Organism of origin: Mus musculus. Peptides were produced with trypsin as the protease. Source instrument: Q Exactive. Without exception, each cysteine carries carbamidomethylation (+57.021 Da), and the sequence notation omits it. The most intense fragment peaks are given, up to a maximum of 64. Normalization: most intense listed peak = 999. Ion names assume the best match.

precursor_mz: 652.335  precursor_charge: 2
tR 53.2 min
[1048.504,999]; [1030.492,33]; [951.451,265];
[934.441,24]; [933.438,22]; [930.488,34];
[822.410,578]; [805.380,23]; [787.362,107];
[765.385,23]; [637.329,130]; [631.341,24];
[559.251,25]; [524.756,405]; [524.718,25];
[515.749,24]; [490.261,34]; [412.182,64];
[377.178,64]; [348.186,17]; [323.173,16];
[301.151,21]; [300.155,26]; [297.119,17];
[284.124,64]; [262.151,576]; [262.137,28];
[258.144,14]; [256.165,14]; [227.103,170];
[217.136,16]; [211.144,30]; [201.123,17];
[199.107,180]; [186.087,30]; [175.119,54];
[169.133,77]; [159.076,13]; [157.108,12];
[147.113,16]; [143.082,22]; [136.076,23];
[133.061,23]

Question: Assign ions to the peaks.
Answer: [(1048.504, "y9"), (822.410, "y7"), (262.151, "y2"), (524.756, "y9^2+"), (951.451, "y8"), (199.107, "internal PE-CO"), (227.103, "internal PE"), (637.329, "y5"), (412.182, "internal PEGQ"), (377.178, "y3"), (284.124, "internal PEG"), (175.119, "y1"), (490.261, "y4"), (1030.492, "y9-H2O"), (211.144, "internal IP"), (186.087, "internal GQ"), (559.251, "internal PEGQF"), (515.749, "y9-H2O^2+"), (934.441, "y8-H2O iso1"), (765.385, "y6"), (805.380, "y7-NH3"), (143.082, "b2"), (933.438, "y8-H2O"), (256.165, "b3"), (157.108, "y1-H2O")]

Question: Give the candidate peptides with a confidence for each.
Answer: {"AAIPEGQFIDSR": "99%"}

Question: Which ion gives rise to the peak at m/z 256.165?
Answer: mz=256.165; ion=b3; description=the first 3 residues (AAI), charge 1+

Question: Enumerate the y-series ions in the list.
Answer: y1, y2, y3, y4, y5, y6, y7, y8 and y9.

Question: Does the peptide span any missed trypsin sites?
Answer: No, none.